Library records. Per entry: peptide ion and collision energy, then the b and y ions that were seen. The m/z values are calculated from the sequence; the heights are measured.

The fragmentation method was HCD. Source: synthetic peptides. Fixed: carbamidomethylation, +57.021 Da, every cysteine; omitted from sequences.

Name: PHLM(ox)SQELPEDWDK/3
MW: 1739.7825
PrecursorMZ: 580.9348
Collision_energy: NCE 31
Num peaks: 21
147.113 22 y1+
235.119 12 b2+
262.140 6 y2+
291.639 1 b5++
355.668 8 b6++
395.174 56 y6++
420.189 11 b7++
448.219 17 y3+
476.731 1 b8++
495.238 15 b4+
525.258 2 b9++
563.246 30 y4+
582.270 12 b5+
692.289 7 y5+
710.329 16 b6+
789.341 100 y6+
839.372 55 b7+
902.425 9 y7+
952.456 5 b8+
1031.468 3 y8+
1049.508 1 b9+

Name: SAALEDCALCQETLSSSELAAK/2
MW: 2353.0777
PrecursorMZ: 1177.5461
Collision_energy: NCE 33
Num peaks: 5
147.113 89 y1+
230.114 87 b3+
618.346 72 y6+
792.410 64 y8+
1423.673 100 y13+

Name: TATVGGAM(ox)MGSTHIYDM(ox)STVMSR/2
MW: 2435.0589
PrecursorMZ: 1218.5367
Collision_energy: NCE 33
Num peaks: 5
175.119 81 y1+
274.140 100 b3+
593.308 65 y5+
827.375 95 y7+
1105.465 88 y9+

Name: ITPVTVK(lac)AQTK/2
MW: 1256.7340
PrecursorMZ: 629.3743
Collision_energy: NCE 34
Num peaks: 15
147.113 6 y1+
215.139 13 b2+
248.160 6 y2+
373.724 1 y6++
376.219 6 y3+
424.248 1 y7++
447.256 17 y4+
522.308 30 y9++
572.832 2 y10++
647.372 25 y5+
746.441 18 y6+
847.488 100 y7+
946.557 20 y8+
1043.609 33 y9+
1144.657 2 y10+

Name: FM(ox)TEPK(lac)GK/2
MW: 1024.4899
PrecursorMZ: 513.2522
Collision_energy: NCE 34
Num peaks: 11
147.113 7 y1+
204.134 12 y2+
251.155 3 y4++
295.111 16 b2+
396.159 5 b3+
404.250 7 y3+
439.718 2 y7++
501.303 100 y4+
630.346 8 y5+
731.393 47 y6+
878.429 11 y7+

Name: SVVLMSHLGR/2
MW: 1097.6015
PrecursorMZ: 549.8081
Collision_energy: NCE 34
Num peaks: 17
175.119 16 y1+
187.108 74 b2+
232.140 11 y2+
285.161 7 y5++
286.176 49 b3+
345.224 10 y3+
350.682 10 y6++
399.260 8 b4+
407.224 18 y7++
456.758 16 y8++
482.283 18 y4+
506.292 1 y9++
530.301 1 b5+
569.315 62 y5+
700.356 100 y6+
813.440 95 y7+
912.508 66 y8+

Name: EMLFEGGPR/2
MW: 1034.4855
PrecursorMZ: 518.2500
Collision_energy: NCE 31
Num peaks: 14
175.119 35 y1+
261.090 37 b2+
272.172 7 y2+
329.193 9 y3+
331.666 2 y6++
374.174 2 b3+
386.215 77 y4+
388.208 4 y7++
515.257 73 y5+
521.243 1 b4+
650.285 1 b5+
662.326 100 y6+
775.410 65 y7+
906.450 7 y8+

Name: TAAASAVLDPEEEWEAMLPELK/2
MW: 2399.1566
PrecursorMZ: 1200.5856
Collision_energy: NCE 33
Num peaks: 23
147.113 5 y1+
173.092 19 b2+
244.129 38 b3+
260.197 24 y2+
315.166 19 b4+
389.239 2 y3+
402.198 14 b5+
473.235 37 b6+
486.292 100 y4+
572.304 17 b7+
599.376 28 y5+
685.388 4 b8+
730.417 16 y6+
800.415 3 b9+
800.882 4 y13++
801.454 19 y7+
930.496 11 y8+
1116.576 8 y9+
1245.618 4 y10+
1374.661 4 y11+
1600.756 50 y13+
1715.783 14 y14+
1828.867 11 y15+